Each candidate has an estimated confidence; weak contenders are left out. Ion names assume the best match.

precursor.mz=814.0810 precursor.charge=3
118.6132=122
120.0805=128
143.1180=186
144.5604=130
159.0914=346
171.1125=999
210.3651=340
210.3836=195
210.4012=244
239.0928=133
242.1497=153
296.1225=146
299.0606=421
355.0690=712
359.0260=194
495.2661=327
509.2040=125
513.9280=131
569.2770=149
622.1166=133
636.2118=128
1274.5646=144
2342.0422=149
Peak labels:
| m/z | ion |
|---|---|
| 495.2661 | y4 |
| 171.1125 | b2 |
| 242.1497 | b3 |
| 143.1180 | a2 |
| 120.0805 | imm F |
| 159.0914 | imm W |
Peptide candidates:
  VAAPDTVFPFSQAESVWLPNHK 0.60
Measured neutral mass: 2439.221 Da

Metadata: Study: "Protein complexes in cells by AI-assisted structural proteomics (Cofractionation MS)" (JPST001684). Sample from Bacillus subtilis subsp. subtilis str. 168. The sample: strain: 168. Proteolysis: trypsin. Which instrument? Q Exactive.